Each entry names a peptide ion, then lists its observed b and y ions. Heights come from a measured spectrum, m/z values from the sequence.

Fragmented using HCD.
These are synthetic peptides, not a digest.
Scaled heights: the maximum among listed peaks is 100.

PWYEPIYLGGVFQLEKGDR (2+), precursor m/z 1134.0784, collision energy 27
<peaks>
284.139 / 75.1 b2
447.203 / 48.0 b3
576.245 / 73.5 b4
846.459 / 51.7 y15(2+)
949.445 / 17.8 b7
992.512 / 38.4 y17(2+)
992.516 / 38.4 y8
1062.530 / 18.9 b8
1205.627 / 79.5 y11
1318.711 / 34.2 y12
1481.775 / 24.1 y13
1691.911 / 100.0 y15
</peaks>

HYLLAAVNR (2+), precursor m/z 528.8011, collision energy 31
<peaks>
175.119 / 6.3 y1
289.162 / 1.6 y2
301.130 / 66.2 b2
322.198 / 0.2 y6(2+)
388.230 / 2.3 y3
414.214 / 11.9 b3
459.267 / 7.9 y4
460.272 / 1.0 y8(2+)
527.298 / 4.8 b4
530.305 / 24.3 y5
598.335 / 2.6 b5
643.389 / 39.9 y6
669.372 / 2.4 b6
756.473 / 100.0 y7
768.440 / 0.9 b7
882.483 / 0.3 b8
919.536 / 54.2 y8
</peaks>

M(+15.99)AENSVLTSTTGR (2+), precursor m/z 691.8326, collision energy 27
<peaks>
175.119 / 2.4 y1
219.080 / 55.5 b2
232.140 / 5.7 y2
333.188 / 8.2 y3
348.122 / 41.1 b3
434.236 / 11.3 y4
462.165 / 14.7 b4
521.268 / 32.7 y5
549.197 / 14.9 b5
582.796 / 1.4 y11(2+)
622.315 / 66.0 y6
648.266 / 8.5 b6
735.400 / 100.0 y7
761.350 / 4.6 b7
834.468 / 34.6 y8
862.398 / 2.3 b8
921.500 / 37.1 y9
949.430 / 0.7 b9
1035.543 / 57.7 y10
1164.585 / 34.1 y11
1235.623 / 8.6 y12
</peaks>

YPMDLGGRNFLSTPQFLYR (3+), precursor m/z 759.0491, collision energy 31
<peaks>
175.119 / 12.4 y1
261.123 / 26.9 b2
338.182 / 4.2 y2
392.164 / 3.5 b3
412.227 / 34.6 y6(2+)
451.266 / 4.3 y3
462.751 / 6.2 y7(2+)
502.735 / 2.6 b9(2+)
507.191 / 11.9 b4
576.269 / 7.3 b10(2+)
598.335 / 13.5 y4
620.275 / 3.3 b5
632.811 / 6.0 b11(2+)
676.327 / 4.7 b12(2+)
693.364 / 6.4 y11(2+)
726.393 / 8.8 y5
771.415 / 1.2 y12(2+)
799.926 / 9.1 y13(2+)
823.446 / 74.8 y6
828.436 / 57.2 y14(2+)
884.978 / 64.2 y15(2+)
924.494 / 15.9 y7
942.492 / 80.5 y16(2+)
1008.012 / 100.0 y17(2+)
1011.526 / 37.1 y8
1056.538 / 38.9 y18(2+)
1124.610 / 6.5 y9
1151.530 / 2.3 b10
1385.721 / 1.5 y11
1452.694 / 1.5 b13
</peaks>

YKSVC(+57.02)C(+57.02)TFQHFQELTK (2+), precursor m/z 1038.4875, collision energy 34
<peaks>
147.113 / 42.1 y1
248.160 / 59.0 y2
292.166 / 100.0 b2
361.245 / 32.8 y3
379.198 / 46.9 b3
490.287 / 45.5 y4
765.414 / 64.2 y6
793.848 / 28.7 b12(2+)
849.392 / 24.2 y13(2+)
858.369 / 56.6 b13(2+)
892.908 / 37.5 y14(2+)
902.473 / 66.9 y7
956.956 / 25.0 y15(2+)
1030.532 / 39.4 y8
1174.502 / 22.4 b9
1438.678 / 33.5 y11
1598.709 / 57.9 y12
1784.809 / 23.3 y14
</peaks>

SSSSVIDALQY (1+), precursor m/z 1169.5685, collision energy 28
<peaks>
175.071 / 2.3 b2
182.081 / 0.7 y1
262.103 / 2.7 b3
310.140 / 38.4 y2
349.135 / 8.4 b4
423.224 / 11.3 y3
448.204 / 58.8 b5
494.261 / 3.6 y4
561.288 / 33.2 b6
609.288 / 8.1 y5
676.315 / 38.8 b7
722.372 / 15.1 y6
747.352 / 100.0 b8
860.436 / 55.7 b9
988.495 / 15.8 b10
995.504 / 0.9 y9
</peaks>

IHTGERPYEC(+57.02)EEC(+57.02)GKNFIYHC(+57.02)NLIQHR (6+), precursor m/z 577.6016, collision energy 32
<peaks>
147.417 / 2.2 y3(3+)
156.593 / 3.6 y2(2+)
175.119 / 46.1 y1
220.622 / 1.7 y3(2+)
251.150 / 75.8 b2
277.164 / 2.5 y4(2+)
312.178 / 34.9 y2
333.706 / 1.3 y5(2+)
352.198 / 7.0 b3
390.727 / 1.6 y6(2+)
414.205 / 2.7 y9(3+)
440.236 / 100.0 y3
470.743 / 7.6 y7(2+)
477.743 / 1.8 b8(2+)
538.937 / 1.4 y12(3+)
539.272 / 21.9 y8(2+)
553.320 / 23.6 y4
620.804 / 12.1 y9(2+)
653.986 / 4.3 y15(3+)
677.346 / 6.0 y10(2+)
686.801 / 5.0 b11(2+)
750.880 / 3.9 y11(2+)
780.448 / 10.8 y6
807.902 / 5.3 y12(2+)
836.372 / 2.6 y19(3+)
940.478 / 14.3 y7
1077.537 / 4.6 y8
1240.600 / 2.7 y9
</peaks>

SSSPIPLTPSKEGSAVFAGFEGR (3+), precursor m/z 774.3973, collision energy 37
<peaks>
175.071 / 8.1 b2
175.119 / 24.4 y1
181.095 / 5.5 y3(2+)
232.140 / 40.0 y2
262.103 / 3.7 b3
283.140 / 3.9 y5(2+)
359.156 / 25.8 b4
361.183 / 10.2 y3
472.240 / 9.9 b5
477.246 / 3.6 y9(2+)
508.251 / 14.2 y4
565.273 / 66.9 y5
636.310 / 71.3 y6
677.841 / 20.1 y13(2+)
721.357 / 9.6 y14(2+)
769.884 / 53.8 y15(2+)
783.378 / 100.0 y7
820.407 / 26.8 y16(2+)
882.447 / 36.2 y8
925.476 / 33.2 y18(2+)
953.484 / 23.6 y9
1040.516 / 18.0 y10
1097.537 / 57.4 y11
1226.580 / 44.9 y12
1354.675 / 7.7 y13
1441.707 / 12.8 y14
1538.760 / 51.6 y15
1639.807 / 7.5 y16
</peaks>

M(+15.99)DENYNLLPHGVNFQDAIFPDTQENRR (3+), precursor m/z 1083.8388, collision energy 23
<peaks>
175.119 / 1.2 y1
263.070 / 2.4 b2
392.112 / 2.7 b3
402.210 / 17.2 y6(2+)
445.263 / 0.9 y3
506.155 / 3.4 b4
508.249 / 18.2 y8(2+)
581.784 / 17.8 y9(2+)
638.326 / 1.9 y10(2+)
669.218 / 5.9 b5
673.844 / 19.7 y11(2+)
731.358 / 2.1 y12(2+)
783.261 / 2.6 b6
795.387 / 1.6 y13(2+)
803.412 / 1.8 y6
868.921 / 1.4 y14(2+)
896.345 / 8.1 b7
918.439 / 0.7 y7
925.943 / 5.7 y15(2+)
1003.988 / 10.5 y17(2+)
1009.430 / 13.4 b8
1044.478 / 0.8 b18(2+)
1072.517 / 6.4 y18(2+)
1121.043 / 100.0 y19(2+)
1177.585 / 16.4 y20(2+)
1234.127 / 4.2 y21(2+)
1243.541 / 2.8 b10
1291.149 / 8.0 y22(2+)
1346.681 / 1.0 y11
1372.681 / 3.3 y23(2+)
1399.631 / 1.1 b12
1429.702 / 1.8 y24(2+)
1494.223 / 1.0 y25(2+)
1903.828 / 0.9 b16
</peaks>

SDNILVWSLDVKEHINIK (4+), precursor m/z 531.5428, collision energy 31
<peaks>
147.113 / 22.2 y1
203.066 / 18.9 b2
260.197 / 20.7 y2
317.109 / 31.4 b3
374.240 / 12.3 y3
403.571 / 2.2 y10(3+)
430.193 / 46.0 b4
441.264 / 8.7 y7(2+)
487.324 / 10.0 y4
490.798 / 30.5 y8(2+)
494.609 / 8.9 y12(3+)
543.277 / 23.3 b5
548.311 / 42.0 y9(2+)
604.854 / 40.5 y10(2+)
624.383 / 10.3 y5
642.346 / 17.9 b6
648.370 / 100.0 y11(2+)
741.409 / 92.0 y12(2+)
753.425 / 16.0 y6
790.943 / 24.2 y13(2+)
847.485 / 19.1 y14(2+)
881.520 / 15.8 y7
980.589 / 6.9 y8
1095.616 / 8.0 y9
1208.700 / 2.5 y10
1295.732 / 2.7 y11
</peaks>